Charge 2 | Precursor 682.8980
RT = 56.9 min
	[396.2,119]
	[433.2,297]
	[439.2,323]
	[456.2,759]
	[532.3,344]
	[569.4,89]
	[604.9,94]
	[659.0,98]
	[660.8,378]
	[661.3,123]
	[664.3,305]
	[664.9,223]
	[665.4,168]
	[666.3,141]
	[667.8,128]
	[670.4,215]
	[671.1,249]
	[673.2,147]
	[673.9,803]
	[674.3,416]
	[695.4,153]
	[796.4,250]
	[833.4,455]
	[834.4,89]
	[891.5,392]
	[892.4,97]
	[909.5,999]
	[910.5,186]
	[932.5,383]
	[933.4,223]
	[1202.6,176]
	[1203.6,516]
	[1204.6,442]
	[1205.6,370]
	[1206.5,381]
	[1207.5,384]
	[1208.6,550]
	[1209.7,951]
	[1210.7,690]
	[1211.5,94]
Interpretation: (tmtpro)-QVYTLPPSR, probability 99%
Monoisotopic mass: 1363.7784 Da
Intensity explained: 43%
Neutral mass: 1363.781 Da
Termini: one end was not made by the enzyme
Residues the ladder does not order: P6-R9
Interpreted peaks: 433.2 b_1, 456.2 y_4, 532.3 b_2, 569.4 y_5, 670.4 y_6, 673.9 parent-H2O++, 695.4 b_3, 796.4 b_4, 833.4 y_7, 834.4 y_7 isotope, 891.5 b_5-H2O, 892.4 b_5-H2O isotope, 909.5 b_5, 910.5 b_5 isotope, 932.5 y_8, 933.4 y_8 isotope

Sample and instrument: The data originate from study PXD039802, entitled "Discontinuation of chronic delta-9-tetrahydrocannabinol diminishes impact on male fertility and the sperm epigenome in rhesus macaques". Sample: Macaca mulatta. Recorded for this sample: run type: fraction series; material: seminal fluid; mixed conditions: pre-THC, moderate THC, heavy THC and post-discontinuation samples plus pooled reference. The protease here was trypsin. Data acquired on Orbitrap Fusion. Fragment tolerance: 0.5 m/z.